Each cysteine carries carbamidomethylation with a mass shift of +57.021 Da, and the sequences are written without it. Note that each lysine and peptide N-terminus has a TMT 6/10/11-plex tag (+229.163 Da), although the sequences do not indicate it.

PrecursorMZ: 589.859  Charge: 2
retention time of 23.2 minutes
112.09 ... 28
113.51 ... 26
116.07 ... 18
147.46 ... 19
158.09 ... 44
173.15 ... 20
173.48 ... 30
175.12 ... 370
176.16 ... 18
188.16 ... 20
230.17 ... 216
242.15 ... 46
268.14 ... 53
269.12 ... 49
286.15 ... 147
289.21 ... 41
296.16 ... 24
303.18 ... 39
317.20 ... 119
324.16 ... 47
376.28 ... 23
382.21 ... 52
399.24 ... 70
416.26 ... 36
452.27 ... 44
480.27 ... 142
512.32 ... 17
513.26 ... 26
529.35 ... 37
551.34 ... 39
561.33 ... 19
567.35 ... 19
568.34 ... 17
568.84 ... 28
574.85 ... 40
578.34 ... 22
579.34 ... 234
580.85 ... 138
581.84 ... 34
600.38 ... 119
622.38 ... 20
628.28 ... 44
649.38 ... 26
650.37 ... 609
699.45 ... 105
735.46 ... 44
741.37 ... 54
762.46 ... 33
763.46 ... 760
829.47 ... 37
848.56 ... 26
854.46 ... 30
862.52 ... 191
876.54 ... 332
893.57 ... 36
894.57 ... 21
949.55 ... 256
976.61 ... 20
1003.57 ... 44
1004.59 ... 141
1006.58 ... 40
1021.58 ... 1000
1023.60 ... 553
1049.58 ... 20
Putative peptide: SYVALLQR (confidence 0.99)
Theoretical neutral mass: 1177.7022 Da | Explained intensity: 60% | Backbone bonds with an ion: 7 of 7 | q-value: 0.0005 | From protein: UDP-3-O-acyl-N-acetylglucosamine deacetylase (CHLRE_16g653350v5, A0A2K3CSZ9) | Organism: Chlamydomonas reinhardtii
Fragment ions:
m/z 112.09: R-NH3 immonium
m/z 158.09: y1-NH3+
m/z 175.12: y1+
m/z 230.17: cleaved tag
m/z 242.15: internal LQ
m/z 286.15: y2-NH3+
m/z 289.21: a1+
m/z 303.18: y2+
m/z 317.20: b1+
m/z 399.24: y3-NH3+
m/z 416.26: y3+
m/z 452.27: a2+
m/z 480.27: b2+
m/z 512.32: y4-NH3+
m/z 529.35: y4+
m/z 551.34: a3+
m/z 579.34: b3+
m/z 580.85: prec-H2O++
m/z 600.38: y5+
m/z 622.38: a4+
m/z 650.37: b4+
m/z 699.45: y6+
m/z 735.46: a5+
m/z 763.46: b5+
m/z 862.52: y7+
m/z 876.54: b6+
m/z 976.61: a7+
m/z 1004.59: b7+

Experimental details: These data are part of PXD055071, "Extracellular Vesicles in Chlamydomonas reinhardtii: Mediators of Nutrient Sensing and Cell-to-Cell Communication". Organism of origin: Chlamydomonas reinhardtii. Experimental condition: material: extracellular vesicles from culture medium. Digested with trypsin. The instrument in this experiment was Orbitrap Fusion; ions were fragmented by HCD.